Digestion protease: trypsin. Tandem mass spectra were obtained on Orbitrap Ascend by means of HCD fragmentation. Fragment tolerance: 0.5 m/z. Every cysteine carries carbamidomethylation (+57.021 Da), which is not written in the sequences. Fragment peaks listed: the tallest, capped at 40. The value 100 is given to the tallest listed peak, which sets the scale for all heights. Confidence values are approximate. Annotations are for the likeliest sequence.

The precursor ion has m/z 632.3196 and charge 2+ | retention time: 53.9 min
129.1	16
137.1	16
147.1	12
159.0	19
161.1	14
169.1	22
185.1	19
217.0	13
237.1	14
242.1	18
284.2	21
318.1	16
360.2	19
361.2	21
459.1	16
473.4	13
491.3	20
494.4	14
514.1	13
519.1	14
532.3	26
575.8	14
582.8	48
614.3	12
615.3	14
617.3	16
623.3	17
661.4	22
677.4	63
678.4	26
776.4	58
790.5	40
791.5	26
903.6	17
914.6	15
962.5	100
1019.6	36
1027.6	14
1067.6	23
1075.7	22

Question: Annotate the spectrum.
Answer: 962.5 = y7, 776.4 = y6, 532.3 = y4, 1075.7 = y8, 661.4 = y5, 284.2 = b3-H2O, 159.0 = imm(W), 623.3 = precursor-H2O++, 137.1 = y1-H2O, 318.1 = y2, 161.1 = a2

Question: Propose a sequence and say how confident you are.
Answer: {"TSIWDETLYK[Label:13C(6)15N(2)]": "99%"}